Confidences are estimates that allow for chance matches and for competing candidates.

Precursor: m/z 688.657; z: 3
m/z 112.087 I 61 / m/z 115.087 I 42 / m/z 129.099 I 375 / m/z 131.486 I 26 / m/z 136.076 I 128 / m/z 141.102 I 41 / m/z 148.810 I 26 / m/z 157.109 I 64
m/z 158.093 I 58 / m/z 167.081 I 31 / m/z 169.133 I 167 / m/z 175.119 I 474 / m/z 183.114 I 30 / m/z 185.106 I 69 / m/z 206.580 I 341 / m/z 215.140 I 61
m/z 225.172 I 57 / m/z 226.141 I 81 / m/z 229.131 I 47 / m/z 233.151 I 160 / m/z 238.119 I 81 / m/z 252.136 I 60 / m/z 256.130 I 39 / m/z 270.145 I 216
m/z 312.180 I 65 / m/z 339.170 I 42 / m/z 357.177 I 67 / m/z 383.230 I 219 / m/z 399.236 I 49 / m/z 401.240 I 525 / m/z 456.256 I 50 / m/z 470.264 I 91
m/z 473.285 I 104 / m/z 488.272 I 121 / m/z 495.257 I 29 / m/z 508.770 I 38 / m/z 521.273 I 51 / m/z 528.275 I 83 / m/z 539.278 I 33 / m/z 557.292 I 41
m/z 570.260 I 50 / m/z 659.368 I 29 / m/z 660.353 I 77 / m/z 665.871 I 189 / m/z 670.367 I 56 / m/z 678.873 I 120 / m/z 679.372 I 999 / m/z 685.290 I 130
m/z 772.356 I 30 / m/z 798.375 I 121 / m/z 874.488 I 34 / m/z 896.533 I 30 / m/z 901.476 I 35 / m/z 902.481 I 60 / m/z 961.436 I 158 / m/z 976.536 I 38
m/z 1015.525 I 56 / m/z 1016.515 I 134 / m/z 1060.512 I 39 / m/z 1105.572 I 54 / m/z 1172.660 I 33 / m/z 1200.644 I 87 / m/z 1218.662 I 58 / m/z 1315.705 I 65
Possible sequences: {"KNPSTPM[Oxidation]MTVYLDEEHR": "leaning", "KNPSTPMM[Oxidation]TVYLDEEHR": "doubtful"}
Protein match: DNA-directed RNA polymerase subunit Rpo1C (rpo1C, Q8U0M5)
Observed mass: 2062.949 Da
Labelled peaks (top candidate):
m/z 112.087 I 61 "R-NH3 immonium" / m/z 115.087 I 42 "?" / m/z 129.099 I 375 "?" / m/z 131.486 I 26 "?" / m/z 136.076 I 128 "Y immonium" / m/z 141.102 I 41 "?" / m/z 148.810 I 26 "?" / m/z 157.109 I 64 "y1-H2O"
m/z 158.093 I 58 "y1-NH3" / m/z 167.081 I 31 "?" / m/z 169.133 I 167 "?" / m/z 175.119 I 474 "y1" / m/z 183.114 I 30 "?" / m/z 185.106 I 69 "?" / m/z 206.580 I 341 "?" / m/z 215.140 I 61 "?"
m/z 225.172 I 57 "?" / m/z 226.141 I 81 "?" / m/z 229.131 I 47 "?" / m/z 233.151 I 160 "?" / m/z 238.119 I 81 "?" / m/z 252.136 I 60 "?" / m/z 256.130 I 39 "b5-NH3^2" / m/z 270.145 I 216 "?"
m/z 312.180 I 65 "y2" / m/z 339.170 I 42 "?" / m/z 357.177 I 67 "?" / m/z 383.230 I 219 "?" / m/z 399.236 I 49 "?" / m/z 401.240 I 525 "?" / m/z 456.256 I 50 "?" / m/z 470.264 I 91 "?"
m/z 473.285 I 104 "?" / m/z 488.272 I 121 "?" / m/z 495.257 I 29 "?" / m/z 508.770 I 38 "?" / m/z 521.273 I 51 "?" / m/z 528.275 I 83 "b5" / m/z 539.278 I 33 "?" / m/z 557.292 I 41 "?"
m/z 570.260 I 50 "y4" / m/z 659.368 I 29 "?" / m/z 660.353 I 77 "?" / m/z 665.871 I 189 "?" / m/z 670.367 I 56 "?" / m/z 678.873 I 120 "?" / m/z 679.372 I 999 "?" / m/z 685.290 I 130 "y5"
m/z 772.356 I 30 "b7" / m/z 798.375 I 121 "y6" / m/z 874.488 I 34 "?" / m/z 896.533 I 30 "?" / m/z 901.476 I 35 "?" / m/z 902.481 I 60 "?" / m/z 961.436 I 158 "y7" / m/z 976.536 I 38 "?"
m/z 1015.525 I 56 "?" / m/z 1016.515 I 134 "?" / m/z 1060.512 I 39 "y8" / m/z 1105.572 I 54 "?" / m/z 1172.660 I 33 "?" / m/z 1200.644 I 87 "?" / m/z 1218.662 I 58 "?" / m/z 1315.705 I 65 "?"

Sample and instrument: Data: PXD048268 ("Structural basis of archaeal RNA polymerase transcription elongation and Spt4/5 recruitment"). Sample species: Pyrococcus furiosus. The sample: material: His-tag affinity eluate from cell lysate; genotype: His-tagged rpoD (RNA polymerase subunit D); treatment: pulldown bait: His-tagged RNA polymerase; time: 12 hours growth; medium: half-strength SME with yeast extract, peptone, pyruvate; setting: 95 °C, anaerobic. Digested with trypsin. Instrument of acquisition: Q Exactive HF.